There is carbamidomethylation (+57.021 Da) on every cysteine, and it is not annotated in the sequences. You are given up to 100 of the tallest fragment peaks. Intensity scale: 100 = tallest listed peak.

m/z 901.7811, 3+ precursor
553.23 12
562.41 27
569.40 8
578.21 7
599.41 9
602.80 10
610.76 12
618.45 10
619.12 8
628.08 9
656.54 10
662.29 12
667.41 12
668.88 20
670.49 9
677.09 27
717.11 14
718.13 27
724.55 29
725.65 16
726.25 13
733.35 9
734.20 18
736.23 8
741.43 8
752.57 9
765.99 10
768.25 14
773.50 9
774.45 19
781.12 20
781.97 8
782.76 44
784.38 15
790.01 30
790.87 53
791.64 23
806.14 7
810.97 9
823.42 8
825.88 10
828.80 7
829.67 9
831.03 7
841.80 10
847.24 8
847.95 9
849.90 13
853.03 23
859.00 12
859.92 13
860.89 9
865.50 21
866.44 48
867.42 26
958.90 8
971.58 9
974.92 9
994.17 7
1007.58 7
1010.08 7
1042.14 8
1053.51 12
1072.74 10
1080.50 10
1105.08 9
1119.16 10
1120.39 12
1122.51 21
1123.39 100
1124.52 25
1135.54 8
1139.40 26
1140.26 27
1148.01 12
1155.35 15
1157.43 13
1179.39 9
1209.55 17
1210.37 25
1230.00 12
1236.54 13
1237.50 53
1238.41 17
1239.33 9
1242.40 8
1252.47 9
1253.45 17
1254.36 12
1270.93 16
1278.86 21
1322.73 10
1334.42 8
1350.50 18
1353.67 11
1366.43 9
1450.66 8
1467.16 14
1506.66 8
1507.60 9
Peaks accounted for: 553.23 y4, 768.25 y6, 1123.39 y11, 1237.50 y12, 1350.50 y13, 1506.66 y15, 866.44 b8, 599.41 b10(2+), 1353.67 b12, 790.87 b14(2+), 1157.43 b22(2+), 1236.54 b11-H2O, 1010.08 b20-H2O(2+), 867.42 b8+i, 1124.52 y11+i, 1238.41 y12+i, 1507.60 y15+i
Ranking:
1. QRPGQGLEW[Dioxidation]IGVINPGSGGTNYNEK - 85%
Chemical formula: C116H179N35O40; Error: +6.1 ppm; Share of listed intensity explained: 28%; Backbone bonds with an ion: 8 of 24

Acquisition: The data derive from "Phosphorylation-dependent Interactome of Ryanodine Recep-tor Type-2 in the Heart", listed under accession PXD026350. The sample was prepared from Mus musculus. The enzyme used for digestion was trypsin. Instrument = LTQ Orbitrap Discovery; fragmentation = CID. Fragment m/z values are accurate only to about 0.5.